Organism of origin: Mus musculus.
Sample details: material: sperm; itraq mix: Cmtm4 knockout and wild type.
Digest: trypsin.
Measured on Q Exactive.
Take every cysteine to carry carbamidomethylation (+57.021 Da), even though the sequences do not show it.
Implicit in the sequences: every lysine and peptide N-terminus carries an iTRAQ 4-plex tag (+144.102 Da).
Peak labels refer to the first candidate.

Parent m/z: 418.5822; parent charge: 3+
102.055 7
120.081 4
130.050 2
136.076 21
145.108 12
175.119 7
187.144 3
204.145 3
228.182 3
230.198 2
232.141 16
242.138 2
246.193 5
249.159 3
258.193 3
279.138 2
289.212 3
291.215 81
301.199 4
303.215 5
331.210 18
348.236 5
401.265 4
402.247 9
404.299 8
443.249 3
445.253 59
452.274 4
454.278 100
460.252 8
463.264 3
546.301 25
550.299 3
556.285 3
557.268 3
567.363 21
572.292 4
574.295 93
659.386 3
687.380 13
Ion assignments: 291.215: y1, 454.278: y2, 567.363: y3, 232.141: b1, 331.210: b2, 445.253: b3, 574.295: b4, 687.380: b5, 556.285: b4-H2O, 557.268: b4-NH3, 204.145: a1, 303.215: a2, 546.301: a4, 659.386: a5, 102.055: imm(E), 136.076: imm(Y), 145.108: whole tag
Suggested sequence: SVNELIYK - 99%
Calculated mass: 1252.7271 Da
Error: -1.8 ppm
Neutral mass: 1252.725 Da
Order not shown by the fragments: none